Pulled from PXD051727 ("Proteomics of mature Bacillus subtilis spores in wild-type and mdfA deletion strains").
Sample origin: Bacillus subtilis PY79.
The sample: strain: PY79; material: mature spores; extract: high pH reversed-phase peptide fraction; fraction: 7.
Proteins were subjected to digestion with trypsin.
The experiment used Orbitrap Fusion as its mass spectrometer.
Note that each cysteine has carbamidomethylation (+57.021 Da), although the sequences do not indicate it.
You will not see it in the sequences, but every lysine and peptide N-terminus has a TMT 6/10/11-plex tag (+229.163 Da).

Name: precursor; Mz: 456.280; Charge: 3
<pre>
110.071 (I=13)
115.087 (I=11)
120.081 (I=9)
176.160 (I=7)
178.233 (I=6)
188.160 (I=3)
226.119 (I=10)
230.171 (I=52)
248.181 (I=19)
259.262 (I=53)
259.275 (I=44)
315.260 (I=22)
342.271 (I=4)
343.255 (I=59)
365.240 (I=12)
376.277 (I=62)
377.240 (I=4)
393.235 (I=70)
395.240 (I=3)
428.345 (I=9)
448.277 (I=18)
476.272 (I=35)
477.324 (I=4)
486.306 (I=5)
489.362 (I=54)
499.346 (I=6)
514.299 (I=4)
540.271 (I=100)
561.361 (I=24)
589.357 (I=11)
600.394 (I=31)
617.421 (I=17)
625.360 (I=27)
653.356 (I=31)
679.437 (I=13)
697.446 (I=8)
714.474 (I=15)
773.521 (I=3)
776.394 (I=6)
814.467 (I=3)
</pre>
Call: YM(+15.99)LPQLK
Reliability: fairly confident, 90%
Other contenders: none
Elemental formula: C58[13C]8H109N11[15N]2O15S
Explained intensity: 61%
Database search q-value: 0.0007
Protein match: Lichenan-specific phosphotransferase enzyme IIB component (licB, P46318)
Order not shown by the fragments: none
Peak identities:
ion	m/z
internal-PQ	226.12
cleaved tag	230.17
a(1)	365.24
y(1)	376.28
b(1)	393.24
b(2)-CH4SO	476.27
y(2)	489.36
b(2)	540.27
b(3)-CH4SO	589.36
y(3)-NH3	600.39
y(3)	617.42
a(3)	625.36
b(3)	653.36
y(4)-NH3	697.45
y(4)	714.47
b(5)-CH4SO	814.47